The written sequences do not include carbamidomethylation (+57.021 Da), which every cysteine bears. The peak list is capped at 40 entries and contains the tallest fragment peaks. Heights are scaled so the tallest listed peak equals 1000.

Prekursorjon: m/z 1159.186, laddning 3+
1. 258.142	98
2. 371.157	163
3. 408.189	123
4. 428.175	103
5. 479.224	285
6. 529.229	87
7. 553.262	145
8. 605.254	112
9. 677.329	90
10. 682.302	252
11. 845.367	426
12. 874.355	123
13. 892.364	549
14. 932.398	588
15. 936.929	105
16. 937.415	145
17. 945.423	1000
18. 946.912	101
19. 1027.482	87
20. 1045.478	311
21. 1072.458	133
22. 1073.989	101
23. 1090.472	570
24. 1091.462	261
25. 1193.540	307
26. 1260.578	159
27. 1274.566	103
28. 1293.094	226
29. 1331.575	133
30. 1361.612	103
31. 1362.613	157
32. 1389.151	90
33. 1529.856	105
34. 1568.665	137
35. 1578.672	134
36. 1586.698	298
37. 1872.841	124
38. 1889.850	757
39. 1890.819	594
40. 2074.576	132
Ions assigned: [(553.26, "y4"), (682.30, "y5"), (845.37, "y6"), (932.40, "y7"), (1045.48, "y8"), (1260.58, "y10"), (1361.61, "y11"), (1889.85, "y17"), (945.42, "y17^2"), (1193.54, "y23^2"), (605.25, "b6"), (892.36, "b9"), (1090.47, "b11"), (1274.57, "b13"), (1331.58, "b14"), (1586.70, "b17"), (258.14, "y2-18"), (1027.48, "y8-18"), (1872.84, "y17-17"), (874.36, "b9-18"), (1072.46, "b11-18"), (1568.67, "b17-18"), (371.16, "int. PASD"), (428.18, "int. PGGTD"), (1362.61, "y11+i")]
First choice: APASDYGTEPTPSGPSAPGGTDTTSQLSYENYEK
How sure: very likely
Modifications: none; Monoisotopic mass: 3474.5223 Da; Bond coverage: 13 of 33; Organism: Mus musculus; Precursor neutral mass: 3474.536 Da; Order not shown by the fragments: A1-Y6, G7-E9, P10-T11, P12-S13, P15-A17, P18-T23, S25-Q26, N31-K34

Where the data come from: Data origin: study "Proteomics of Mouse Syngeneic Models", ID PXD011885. The biological material was derived from Mus musculus. Proteolysis: trypsin. Fragmentation by HCD; spectra measured on Q Exactive.